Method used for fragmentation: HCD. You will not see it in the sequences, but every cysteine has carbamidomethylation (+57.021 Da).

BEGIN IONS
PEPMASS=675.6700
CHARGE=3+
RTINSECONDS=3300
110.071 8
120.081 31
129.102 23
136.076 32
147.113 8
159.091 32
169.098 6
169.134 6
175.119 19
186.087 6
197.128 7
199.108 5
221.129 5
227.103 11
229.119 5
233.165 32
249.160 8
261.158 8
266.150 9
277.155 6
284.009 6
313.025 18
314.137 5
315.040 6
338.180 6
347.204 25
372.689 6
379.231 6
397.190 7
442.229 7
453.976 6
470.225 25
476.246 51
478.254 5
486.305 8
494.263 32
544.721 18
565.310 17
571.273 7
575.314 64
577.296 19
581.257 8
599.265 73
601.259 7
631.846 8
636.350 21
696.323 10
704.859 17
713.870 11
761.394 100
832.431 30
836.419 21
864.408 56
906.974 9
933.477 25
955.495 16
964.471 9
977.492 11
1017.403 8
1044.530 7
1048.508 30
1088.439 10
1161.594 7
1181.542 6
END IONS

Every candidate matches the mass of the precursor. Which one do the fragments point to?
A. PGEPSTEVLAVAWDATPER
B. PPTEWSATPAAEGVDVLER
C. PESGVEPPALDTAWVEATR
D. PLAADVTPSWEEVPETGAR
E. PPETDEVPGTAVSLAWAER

C
Match counts for b and y ions: 3 for A, 3 for B, 18 for C, 2 for D and 3 for E.

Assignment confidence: 0.99
Ion assignments:
| m/z | ion |
|---|---|
| 159.091 | imm W |
| 169.098 | internal-PA |
| 175.119 | y1 |
| 199.108 | a2 |
| 227.103 | b2 |
| 229.119 | internal-VE |
| 266.150 | internal-PPA |
| 314.137 | b3 |
| 347.204 | y3 |
| 372.689 | y6-NH3 2+ |
| 379.231 | internal-PPAL |
| 442.229 | a5 |
| 470.225 | b5 |
| 476.246 | y4 |
| 494.263 | internal-PPALD |
| 571.273 | a6 |
| 575.314 | y5 |
| 581.257 | b6-H2O |
| 599.265 | b6 |
| 696.323 | b7 |
| 704.859 | y13-H2O 2+ |
| 713.870 | y13 2+ |
| 761.394 | y6 |
| 832.431 | y7 |
| 836.419 | a9 |
| 864.408 | b9 |
| 933.477 | y8 |
| 964.471 | y18 2+ |
| 977.492 | b10 |
| 1048.508 | y9 |
| 1161.594 | y10 |